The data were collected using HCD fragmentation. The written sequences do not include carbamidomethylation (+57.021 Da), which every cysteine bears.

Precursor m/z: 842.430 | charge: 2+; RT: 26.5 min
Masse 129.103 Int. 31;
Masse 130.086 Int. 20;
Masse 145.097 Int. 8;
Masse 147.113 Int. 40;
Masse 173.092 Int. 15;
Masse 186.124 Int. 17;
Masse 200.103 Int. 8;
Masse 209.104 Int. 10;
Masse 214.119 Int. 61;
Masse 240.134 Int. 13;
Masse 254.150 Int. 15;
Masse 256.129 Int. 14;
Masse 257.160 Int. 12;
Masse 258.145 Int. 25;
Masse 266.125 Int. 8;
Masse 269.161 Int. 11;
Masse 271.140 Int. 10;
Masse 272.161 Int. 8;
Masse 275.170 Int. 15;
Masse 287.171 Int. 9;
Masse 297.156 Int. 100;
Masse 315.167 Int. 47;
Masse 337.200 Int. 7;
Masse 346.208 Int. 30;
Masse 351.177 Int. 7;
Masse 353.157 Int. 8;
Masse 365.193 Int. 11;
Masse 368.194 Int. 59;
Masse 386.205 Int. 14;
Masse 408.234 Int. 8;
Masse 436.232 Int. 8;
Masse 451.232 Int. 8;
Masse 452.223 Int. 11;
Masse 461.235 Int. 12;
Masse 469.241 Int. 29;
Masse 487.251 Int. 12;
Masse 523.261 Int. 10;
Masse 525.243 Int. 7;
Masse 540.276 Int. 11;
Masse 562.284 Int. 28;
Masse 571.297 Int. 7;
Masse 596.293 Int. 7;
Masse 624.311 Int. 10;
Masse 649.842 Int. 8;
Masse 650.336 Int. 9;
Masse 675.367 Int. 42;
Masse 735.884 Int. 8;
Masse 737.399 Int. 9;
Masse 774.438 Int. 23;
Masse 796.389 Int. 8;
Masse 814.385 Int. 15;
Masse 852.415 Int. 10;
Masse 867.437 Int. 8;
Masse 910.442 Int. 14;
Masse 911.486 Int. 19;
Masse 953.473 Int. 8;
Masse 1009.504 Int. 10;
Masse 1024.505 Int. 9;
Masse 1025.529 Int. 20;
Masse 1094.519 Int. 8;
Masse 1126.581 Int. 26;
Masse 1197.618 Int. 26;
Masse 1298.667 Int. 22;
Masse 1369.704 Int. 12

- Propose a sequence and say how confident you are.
  (carb)-GLTATATNHVLTDAQK
ID confidence: 0.90
Alternatives: none in contention

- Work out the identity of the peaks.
    129.103 y_1-H2O
  130.086 y_1-NH3
  145.097 internal-TA-CO
  147.113 y_1
  173.092 internal-TA
  186.124 a_2
  200.103 internal-AQ
  214.119 b_2
  257.160 y_2-H2O
  258.145 y_2-NH3
  275.170 y_2
  287.171 a_3
  297.156 b_3-H2O
  315.167 b_3
  346.208 y_3
  351.177 internal-NHV
  353.157 internal-TNH
  368.194 b_4-H2O
  386.205 b_4
  452.223 internal-TNHV
  461.235 y_4
  469.241 b_5-H2O
  487.251 b_5
  540.276 b_6-H2O
  562.284 y_5
  649.842 y_12++
  675.367 y_6
  735.884 y_14++
  774.438 y_7
  910.442 b_9
  911.486 y_8
  1009.504 b_10
  1025.529 y_9
  1126.581 y_10
  1197.618 y_11
  1298.667 y_12
  1369.704 y_13

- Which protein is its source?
  ATP-dependent DNA helicase Q1 (RECQL, P46063), residues 252 to 267.

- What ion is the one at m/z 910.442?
  Ion: b_9. m/z: 910.442. Corresponds to the first 9 residues (GLTATATNH), charge 1+.

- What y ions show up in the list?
  y1, y2, y3, y4, y5, y6, y7, y8, y9, y10, y11, y12, y13 and y14.

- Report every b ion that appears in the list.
  b2, b3, b4, b5, b9 and b10.